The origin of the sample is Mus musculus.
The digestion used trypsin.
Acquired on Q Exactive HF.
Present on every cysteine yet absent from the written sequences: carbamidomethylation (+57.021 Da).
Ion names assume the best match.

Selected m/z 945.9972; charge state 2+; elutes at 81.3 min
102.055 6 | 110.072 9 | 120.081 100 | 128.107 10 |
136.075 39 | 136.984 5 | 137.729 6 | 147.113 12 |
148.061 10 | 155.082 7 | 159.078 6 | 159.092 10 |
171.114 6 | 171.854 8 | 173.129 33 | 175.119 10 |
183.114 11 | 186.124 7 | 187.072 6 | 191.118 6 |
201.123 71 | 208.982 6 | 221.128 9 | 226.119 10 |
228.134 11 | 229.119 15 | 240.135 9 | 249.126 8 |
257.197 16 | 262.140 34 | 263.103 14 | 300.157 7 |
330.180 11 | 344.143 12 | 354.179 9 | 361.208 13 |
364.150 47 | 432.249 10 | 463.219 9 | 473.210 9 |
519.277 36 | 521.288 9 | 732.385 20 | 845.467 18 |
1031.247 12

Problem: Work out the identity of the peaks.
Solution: {"y1": 147.113, "y2": 262.140, "y3": 361.208, "y4": 432.249, "y5": 519.277, "y7": 732.385, "y8": 845.467, "b2": 201.123, "b4": 463.219, "b2-H2O": 183.114, "b3-H2O": 330.180, "a2": 173.129, "int SA": 159.078, "int GI": 171.114, "int DA": 187.072, "int LN": 228.134, "int DI": 229.119, "int FD": 263.103, "int IDA": 300.157, "int DID": 344.143, "int TFD": 364.150, "immonium F": 120.081}

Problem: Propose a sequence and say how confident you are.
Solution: VTFDIDANGILNVSAVDK
Estimated confidence: high

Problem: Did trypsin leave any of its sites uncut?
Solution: Count: 0.

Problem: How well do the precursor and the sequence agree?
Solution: Expected m/z 945.9940; deviation +3.4 ppm.